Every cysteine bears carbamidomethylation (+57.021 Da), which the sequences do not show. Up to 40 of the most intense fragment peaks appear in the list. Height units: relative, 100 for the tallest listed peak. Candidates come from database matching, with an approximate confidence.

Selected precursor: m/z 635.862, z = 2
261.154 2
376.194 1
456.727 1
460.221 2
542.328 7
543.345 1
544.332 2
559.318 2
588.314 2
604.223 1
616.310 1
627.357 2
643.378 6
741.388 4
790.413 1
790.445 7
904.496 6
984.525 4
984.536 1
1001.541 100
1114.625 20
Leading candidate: GVLPNFTPLANK
Confidence: 99%
Close rivals: none in contention
Calculated mass: 1269.7081 Da | Bond coverage: 7 of 11 | Source protein: Protease-4 (SAMN05444388_101194, A0A1M5G010) | Taxon: Flavobacterium johnsoniae | Residues whose order the peaks leave open: G1-V2, P8-A10, N11-K12
Annotated peaks:
m/z 261.154: y2
m/z 542.328: y5
m/z 643.378: y6
m/z 790.445: y7
m/z 904.496: y8
m/z 1001.541: y9
m/z 1114.625: y10
m/z 984.525: y9-NH3
m/z 460.221: PNFT internal

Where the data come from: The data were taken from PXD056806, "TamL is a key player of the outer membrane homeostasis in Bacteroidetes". organism=Flavobacterium johnsoniae. Conditions of this sample: medium: CYE medium. The peptides result from digestion with trypsin. Spectra were acquired on timsTOF Pro.